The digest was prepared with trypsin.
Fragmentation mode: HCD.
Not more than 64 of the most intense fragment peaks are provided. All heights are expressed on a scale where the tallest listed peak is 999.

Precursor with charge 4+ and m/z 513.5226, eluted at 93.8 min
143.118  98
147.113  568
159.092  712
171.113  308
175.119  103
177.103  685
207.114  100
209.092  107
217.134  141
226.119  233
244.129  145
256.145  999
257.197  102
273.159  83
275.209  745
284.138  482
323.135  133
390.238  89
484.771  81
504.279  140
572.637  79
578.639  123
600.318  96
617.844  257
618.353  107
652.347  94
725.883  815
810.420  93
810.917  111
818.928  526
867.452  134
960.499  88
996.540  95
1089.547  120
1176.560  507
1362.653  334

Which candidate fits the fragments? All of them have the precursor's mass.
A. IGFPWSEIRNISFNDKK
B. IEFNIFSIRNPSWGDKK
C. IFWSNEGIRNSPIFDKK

Which one? A, IGFPWSEIRNISFNDKK.

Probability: 99%
Ion assignments:
- internal-PW-CO, 256.145
- y12^2+, 725.883
- y2, 275.209
- Imm-W, 159.092
- y1, 147.113
- y13^2+, 818.928
- internal-PW, 284.138
- b2, 171.113
- y10^2+, 617.844
- y4-NH3^2+, 244.129
- y4, 504.279
- y14^2+, 867.452
- y14^3+, 578.639
- y13-NH3^2+ isotope, 810.917
- y2-H2O, 257.197
- a2, 143.118
- y13-NH3^2+, 810.420
- y3, 390.238
- y16-H2O^2+, 960.499